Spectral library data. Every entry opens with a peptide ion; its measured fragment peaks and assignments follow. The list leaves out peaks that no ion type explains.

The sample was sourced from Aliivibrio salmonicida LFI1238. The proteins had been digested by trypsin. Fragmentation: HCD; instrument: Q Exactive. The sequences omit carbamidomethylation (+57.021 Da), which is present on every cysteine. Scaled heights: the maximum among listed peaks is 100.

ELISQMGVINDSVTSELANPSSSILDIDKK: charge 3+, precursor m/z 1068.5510
225.123;20 b2-H2O
230.077;6 ND internal
243.134;100 b2
244.128;5 DK internal
257.197;5 y2-H2O
275.208;33 y2
288.137;10 MGV internal
311.171;9 ISQ-H2O internal
329.182;12 ISQ internal
330.166;5 SEL internal
338.207;24 b3-H2O
343.161;8 IND internal
347.138;5 SQM internal
356.218;20 b3
390.235;16 y3
404.159;5 SQMG internal
425.239;15 b4-H2O
443.249;6 b4
457.229;4 LDID internal
472.241;5 DIDK internal
503.319;23 y4
571.308;8 b5
585.326;4 PSSSIL internal
601.835;12 y11^2+
618.346;21 y5
658.856;5 y12^2+
684.339;11 b6-H2O
702.350;7 b6
731.430;18 y6
840.428;4 b8-H2O
844.514;5 y7
858.438;5 b8
909.484;4 y17^2+
931.546;10 y8
1018.581;11 y9
1105.611;10 y10
1117.064;9 y21^2+
1173.606;15 y22^2+
1184.655;7 y11-H2O
1202.663;93 y11
1223.140;5 y23^2+
1251.652;21 y24^2+
1252.152;35 y24^2+ 13C
1316.708;32 y12
1317.169;15 y25^2+
1370.729;5 y13-NH3
1387.745;31 y13
1424.718;9 y27^2+
1500.830;19 y14
1629.880;7 y15
1716.900;15 y16
1800.933;4 y17-NH3
1817.950;21 y17
2004.050;5 y19
P(correct): 99%